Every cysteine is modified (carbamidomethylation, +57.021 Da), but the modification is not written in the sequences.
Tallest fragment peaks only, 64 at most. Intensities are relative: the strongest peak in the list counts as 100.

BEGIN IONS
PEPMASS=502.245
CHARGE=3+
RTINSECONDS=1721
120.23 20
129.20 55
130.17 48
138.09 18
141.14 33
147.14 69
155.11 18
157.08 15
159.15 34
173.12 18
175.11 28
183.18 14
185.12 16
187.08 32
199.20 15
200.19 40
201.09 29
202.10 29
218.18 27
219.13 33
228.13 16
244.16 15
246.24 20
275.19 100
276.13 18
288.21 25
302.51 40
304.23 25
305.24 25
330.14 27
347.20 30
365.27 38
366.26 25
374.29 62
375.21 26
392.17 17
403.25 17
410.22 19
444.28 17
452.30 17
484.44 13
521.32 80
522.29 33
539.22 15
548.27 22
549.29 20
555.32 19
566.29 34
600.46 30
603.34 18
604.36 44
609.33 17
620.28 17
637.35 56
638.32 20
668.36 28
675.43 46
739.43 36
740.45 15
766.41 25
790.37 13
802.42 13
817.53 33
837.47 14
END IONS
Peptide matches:
  NIHSNAEAM[Oxidation]FVGAK - 0.99
Mods: oxidation on M9
Calculated mass: 1503.7140 Da
Protein match: Putative ligase MSMEG_5435/MSMEI_5285 (MSMEG_5435, A0R3D6)
Protein positions: 176-189
Taxon: Mycolicibacterium smegmatis
Observed mass: 1503.713 Da
Labelled peaks: 120.23 is imm. F; 138.09 is y3++; 147.14 is y1+; 183.18 is b3++; 200.19 is a2+ or y2-H2O+; 218.18 is y2+; 228.13 is b2+; 275.19 is y3+; 347.20 is b3-H2O+; 365.27 is b3+; 374.29 is y4+; 410.22 is b8-H2O++; 452.30 is b4+; 521.32 is y5+; 522.29 is y5+ isotope; 548.27 is b5-H2O+; 566.29 is b5+ or b10++; 609.33 is a6+; 620.28 is b6-NH3+; 637.35 is b6+; 638.32 is b6+ isotope; 668.36 is y6+; 739.43 is y7+; 740.45 is y7+ isotope; 766.41 is b7+; 837.47 is b8+

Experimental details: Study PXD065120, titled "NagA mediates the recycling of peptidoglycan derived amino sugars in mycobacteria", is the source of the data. Source species: Mycolicibacterium smegmatis. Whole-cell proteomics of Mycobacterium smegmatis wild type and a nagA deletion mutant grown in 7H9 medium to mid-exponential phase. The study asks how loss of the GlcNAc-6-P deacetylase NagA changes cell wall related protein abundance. Conditions of this sample: material: whole cells; medium: Middlebrook 7H9; time: mid-exponential phase (OD600 0.8); genotype: wild type. Protein digestion was performed with trypsin. For these measurements the instrument was Orbitrap Fusion. Fragment masses are of low resolution, good to about 0.5 m/z.